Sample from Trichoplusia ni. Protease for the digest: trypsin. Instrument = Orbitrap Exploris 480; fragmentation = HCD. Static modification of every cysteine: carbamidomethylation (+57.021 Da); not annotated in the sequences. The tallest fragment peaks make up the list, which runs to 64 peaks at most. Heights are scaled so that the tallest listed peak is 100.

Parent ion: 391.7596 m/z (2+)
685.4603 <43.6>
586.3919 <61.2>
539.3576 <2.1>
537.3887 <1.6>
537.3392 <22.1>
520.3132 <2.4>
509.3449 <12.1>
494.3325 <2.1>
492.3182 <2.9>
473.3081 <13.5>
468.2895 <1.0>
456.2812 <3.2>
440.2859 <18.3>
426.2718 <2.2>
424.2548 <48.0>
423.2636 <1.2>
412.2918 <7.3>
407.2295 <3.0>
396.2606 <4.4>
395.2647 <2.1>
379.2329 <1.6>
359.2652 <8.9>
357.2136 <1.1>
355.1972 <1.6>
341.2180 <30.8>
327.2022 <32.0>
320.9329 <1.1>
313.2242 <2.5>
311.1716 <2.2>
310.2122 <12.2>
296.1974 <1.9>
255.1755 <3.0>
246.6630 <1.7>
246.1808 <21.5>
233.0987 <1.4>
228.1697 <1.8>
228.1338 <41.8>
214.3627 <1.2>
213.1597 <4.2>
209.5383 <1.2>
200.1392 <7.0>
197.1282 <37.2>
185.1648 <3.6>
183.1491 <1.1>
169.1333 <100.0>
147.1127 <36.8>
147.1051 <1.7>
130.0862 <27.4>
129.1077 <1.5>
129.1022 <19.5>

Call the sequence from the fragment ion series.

The precursor ion (m/z 391.7596, charge 2+) has a neutral mass of 781.505 Da.

We read the y series from the C-terminus, starting from water plus a proton (19.018):
y1 147.1127: +128.0949 = K
y2 246.1808: +99.0681 = V
y3 359.2652: +113.0844 = L/I
y4 473.3081: +114.0429 = N
y5 586.3919: +113.0838 = L/I
y6 685.4603: +99.0684 = V
Between the last y ion and the whole peptide (MH+): 97.05 = P

b ladder from the N-terminus, baseline proton = 1.007:
b2 197.1282: +196.1209 = perhaps P + V (order unknown)
b3 310.2122: +113.0840 = L/I
b4 424.2548: +114.0426 = N
b5 537.3392: +113.0844 = L/I
Going from the last b ion to the whole peptide (MH+ minus water): 227.16 = perhaps K + V (order unknown)

The spectrum is assigned to PVINIVK, calculated mass 781.506 Da. The mass differences alone cannot distinguish L from I.

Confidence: 99%
Peak assignments:
147.1127	y(1)
246.1808	y(2)
359.2652	y(3)
473.3081	y(4)
586.3919	y(5)
685.4603	y(6)
197.1282	b(2)
310.2122	b(3)
424.2548	b(4)
537.3392	b(5)
129.1022	y(1)-H2O
130.0862	y(1)-NH3
228.1697	y(2)-H2O
456.2812	y(4)-NH3
407.2295	b(4)-NH3
520.3132	b(5)-NH3
169.1333	a(2)
396.2606	a(4)
509.3449	a(5)
185.1648	internal VI-CO
200.1392	internal IN-CO
213.1597	internal VI
228.1338	internal IN
327.2022	internal VIN
341.2180	internal INI
440.2859	internal VINI